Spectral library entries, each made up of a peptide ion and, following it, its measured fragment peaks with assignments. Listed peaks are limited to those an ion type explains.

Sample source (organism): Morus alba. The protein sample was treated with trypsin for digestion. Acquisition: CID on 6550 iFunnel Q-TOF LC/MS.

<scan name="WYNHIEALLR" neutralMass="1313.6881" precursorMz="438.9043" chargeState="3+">
<mass_to_charge>86.10 110.07 136.08 159.09 175.12 201.09 271.18 288.20 415.17 433.23 433.56 472.33 483.28 528.26 556.30 564.81 584.23 601.26 601.36 714.45</mass_to_charge>
<relInt>29 6 4 41 7 3 3 9 9 76 100 14 15 3 12 31 8 3 17 7</relInt>
<ion>"imm(L/I)" "imm(H)" "imm(Y)" "imm(W)" "y1" "internal EA" "y2-17" "y2" "internal YNH" "prec-17^3" "prec-17^3+i" "y4" "y8^2" "internal YNHI" "y9-17^2" "y9^2" "b4-17" "b4" "y5" "y6"</ion>
</scan>
Confidence: confident, 99%